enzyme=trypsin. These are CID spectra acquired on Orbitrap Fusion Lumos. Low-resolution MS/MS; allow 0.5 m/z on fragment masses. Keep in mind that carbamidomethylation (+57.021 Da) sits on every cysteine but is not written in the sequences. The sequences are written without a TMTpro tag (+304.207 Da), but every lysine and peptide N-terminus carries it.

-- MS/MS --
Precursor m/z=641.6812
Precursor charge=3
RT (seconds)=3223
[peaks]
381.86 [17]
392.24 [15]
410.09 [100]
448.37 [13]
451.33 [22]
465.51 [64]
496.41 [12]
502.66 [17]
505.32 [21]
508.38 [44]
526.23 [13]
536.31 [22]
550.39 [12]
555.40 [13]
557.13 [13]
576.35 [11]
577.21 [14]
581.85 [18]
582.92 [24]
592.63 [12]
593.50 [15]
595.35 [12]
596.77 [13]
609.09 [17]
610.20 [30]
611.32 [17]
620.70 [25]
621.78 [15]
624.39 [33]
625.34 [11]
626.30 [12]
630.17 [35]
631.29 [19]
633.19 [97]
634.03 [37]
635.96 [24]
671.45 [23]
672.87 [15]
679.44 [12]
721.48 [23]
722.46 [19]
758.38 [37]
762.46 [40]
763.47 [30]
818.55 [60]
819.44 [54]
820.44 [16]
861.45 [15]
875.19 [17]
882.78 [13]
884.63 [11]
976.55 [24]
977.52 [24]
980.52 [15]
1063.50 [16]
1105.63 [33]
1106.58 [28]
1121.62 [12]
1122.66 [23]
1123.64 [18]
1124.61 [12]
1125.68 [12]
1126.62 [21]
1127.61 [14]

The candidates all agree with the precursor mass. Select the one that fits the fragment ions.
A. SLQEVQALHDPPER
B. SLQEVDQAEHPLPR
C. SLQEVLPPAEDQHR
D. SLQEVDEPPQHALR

Answer D: SLQEVDEPPQHALR. Compare the matched b and y ions: 6 for A, 10 for B, 7 for C and 13 for D.

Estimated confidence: 0.99
Labelled peaks:
mz,ion
392.24,b1
410.09,y7^2
496.41,y4
505.32,b2
624.39,y5
625.34,y5+i
635.96,parent-18^3
721.48,y6
762.46,b4
818.55,y7 or b12^2
861.45,b5
875.19,b13^2
976.55,b6
1105.63,b7
1106.58,b7+i